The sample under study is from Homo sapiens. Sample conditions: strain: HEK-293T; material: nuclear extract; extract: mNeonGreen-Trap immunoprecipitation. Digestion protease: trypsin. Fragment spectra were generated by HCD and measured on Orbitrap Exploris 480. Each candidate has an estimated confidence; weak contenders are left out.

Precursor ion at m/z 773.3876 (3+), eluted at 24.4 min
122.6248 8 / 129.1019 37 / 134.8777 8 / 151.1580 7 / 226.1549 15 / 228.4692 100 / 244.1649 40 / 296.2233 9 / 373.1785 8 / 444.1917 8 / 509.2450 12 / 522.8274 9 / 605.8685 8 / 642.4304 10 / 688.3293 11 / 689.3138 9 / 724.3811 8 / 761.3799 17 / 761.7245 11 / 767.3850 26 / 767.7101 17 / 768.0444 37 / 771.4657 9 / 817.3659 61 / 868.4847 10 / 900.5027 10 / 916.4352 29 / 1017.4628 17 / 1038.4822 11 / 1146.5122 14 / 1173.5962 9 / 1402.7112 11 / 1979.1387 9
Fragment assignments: y2 244.1649, y6 642.4304, y7 771.4657, y8 900.5027, y13 1402.7112, b3 373.1785, b6 688.3293, b7 817.3659, b8 916.4352, b9++ 509.2450, b10 1146.5122, y1-H2O 129.1019, y2-H2O 226.1549, p-H2O+++ 767.3850, p-NH3+++ 767.7101, p-NH3+++ M+1 768.0444
ID: RSEVSEEVTENGTEEAAKKPK, confident, 99%
PTMs: none; Chemical formula: C95H160N28O39; Mass error: +0.5 ppm; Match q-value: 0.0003; Organism: Homo sapiens; Order taken from the database: R1-E3, V4-E6, N11-T13, A16-K19, P20-K21